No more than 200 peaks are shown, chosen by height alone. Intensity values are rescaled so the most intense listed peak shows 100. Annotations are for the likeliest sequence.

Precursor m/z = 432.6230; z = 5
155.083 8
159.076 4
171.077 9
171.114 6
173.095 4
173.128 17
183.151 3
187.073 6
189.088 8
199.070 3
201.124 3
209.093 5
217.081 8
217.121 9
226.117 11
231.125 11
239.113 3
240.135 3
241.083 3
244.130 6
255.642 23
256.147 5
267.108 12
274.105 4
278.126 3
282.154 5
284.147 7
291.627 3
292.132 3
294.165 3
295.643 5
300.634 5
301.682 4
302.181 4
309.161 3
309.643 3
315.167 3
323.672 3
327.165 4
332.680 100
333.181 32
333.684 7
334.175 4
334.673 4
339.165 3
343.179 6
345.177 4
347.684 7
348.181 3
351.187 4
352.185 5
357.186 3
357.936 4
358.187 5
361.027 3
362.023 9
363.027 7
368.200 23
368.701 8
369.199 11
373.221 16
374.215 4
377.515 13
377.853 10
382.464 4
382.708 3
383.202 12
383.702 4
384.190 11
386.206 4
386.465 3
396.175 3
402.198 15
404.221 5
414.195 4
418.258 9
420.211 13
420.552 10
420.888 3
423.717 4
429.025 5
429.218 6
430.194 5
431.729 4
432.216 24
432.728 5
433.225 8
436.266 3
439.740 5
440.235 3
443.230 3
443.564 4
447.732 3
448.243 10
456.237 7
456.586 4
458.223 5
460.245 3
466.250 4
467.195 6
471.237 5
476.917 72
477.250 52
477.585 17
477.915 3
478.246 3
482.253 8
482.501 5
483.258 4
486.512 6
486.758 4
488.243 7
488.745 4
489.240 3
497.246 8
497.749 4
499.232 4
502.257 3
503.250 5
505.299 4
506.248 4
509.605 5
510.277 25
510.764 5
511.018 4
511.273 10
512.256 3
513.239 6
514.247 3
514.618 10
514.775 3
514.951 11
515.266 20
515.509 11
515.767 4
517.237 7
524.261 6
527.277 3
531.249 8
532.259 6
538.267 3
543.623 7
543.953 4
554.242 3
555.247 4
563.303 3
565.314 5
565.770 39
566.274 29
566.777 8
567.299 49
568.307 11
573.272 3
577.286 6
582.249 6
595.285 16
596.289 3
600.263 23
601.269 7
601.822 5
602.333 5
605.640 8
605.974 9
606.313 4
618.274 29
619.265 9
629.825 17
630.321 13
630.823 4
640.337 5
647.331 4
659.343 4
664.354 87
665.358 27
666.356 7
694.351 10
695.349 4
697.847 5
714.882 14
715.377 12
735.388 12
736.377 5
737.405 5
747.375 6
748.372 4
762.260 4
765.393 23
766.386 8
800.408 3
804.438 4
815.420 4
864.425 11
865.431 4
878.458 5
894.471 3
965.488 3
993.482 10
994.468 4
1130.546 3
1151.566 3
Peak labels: int(PG) (155.08), int(GE-CO) (159.08), int(LG) (171.11), b3²⁺ (173.10), int(SL-CO) (173.13), int(GE) (187.07), a2 (189.09), b2-H2O (199.07), int(SL) (201.12), b2 (217.08), y2 (217.12), int(APG) (226.12), int(HE-CO) (239.11), int(DK) (244.13), y4²⁺ (255.64), y4²⁺ M+1 (256.15), int(HE) (267.11), int(GES) (274.11), y5²⁺ (284.15), int(HR) (294.17), b6-H2O²⁺ (300.63), b6²⁺ (309.64), int(KGE) (315.17), y6-H2O²⁺ (323.67), b3-H2O (327.17), y6²⁺ (332.68), y6²⁺ M+1 (333.18), y6²⁺ M+2 (333.68), b3 (345.18), int(GHR) (351.19), b7-H2O²⁺ (357.19), y7²⁺ (368.20), y7²⁺ M+1 (368.70), y3 (373.22), y10³⁺ (377.52), y10³⁺ M+1 (377.85), b4-H2O (384.19), b4 (402.20), y11³⁺ (420.21), y11³⁺ M+1 (420.55), y11³⁺ M+2 (420.89), y8-H2O²⁺ (423.72), parent-H2O⁵⁺ (429.03), parent-NH3⁵⁺ (429.22), int(DKGE) (430.19), int(GIKH) (436.27), int(PGHR) (448.24), int(HEEA) (467.20), y13³⁺ (476.92), y13³⁺ M+1 (477.25), y13³⁺ M+2 (477.59), y13³⁺ M+3 (477.92), y9-H2O²⁺ (488.24), y9-H2O²⁺ M+1 (488.75), y9-H2O²⁺ M+2 (489.24), y9²⁺ (497.25), y9²⁺ M+1 (497.75), a5 (503.25), y4 (510.28), y4 M+1 (511.27), b5-H2O (513.24), b5-H2O M+1 (514.25), y14³⁺ (514.62), y14³⁺ M+1 (514.95), b5 (531.25), b5 M+1 (532.26), y15³⁺ (543.62), y15³⁺ M+1 (543.95), y10²⁺ (565.77), y10²⁺ M+1 (566.27), y10²⁺ M+2 (566.78), y5 (567.30), y5 M+1 (568.31), b6-H2O (600.26), b6-H2O M+1 (601.27), y17³⁺ (605.64), y17³⁺ M+1 (605.97), y17³⁺ M+2 (606.31), b6 (618.27), y11²⁺ (629.83), y11²⁺ M+1 (630.32), y11²⁺ M+2 (630.82), y6-NH3 (647.33), y6 (664.35), y6 M+1 (665.36), y6 M+2 (666.36), y13²⁺ (714.88), y13²⁺ M+1 (715.38), y7 (735.39), y8 (864.43), y8 M+1 (865.43), y9 (993.48), y10 (1130.55)
Top candidate: TDKGESLGIKHEEAPGHRPT
Conf.: confident, 99%
Modified residues: none; Error: +0.9 ppm; Explained intensity: 67%; Cleavages seen: 16 of 19; Order not fixed by the main ion series: T1-D2, G8-I9, P19-T20

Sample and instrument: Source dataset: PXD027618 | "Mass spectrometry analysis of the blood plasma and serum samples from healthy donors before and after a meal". The analysed material came from Homo sapiens. Sample conditions: material: blood serum; clinical group: healthy; extract: endogenous peptides (below 10 kDa ultrafiltrate, C18 desalted). Peptides analyzed as is, no protease digest. Spectra from Q Exactive HF.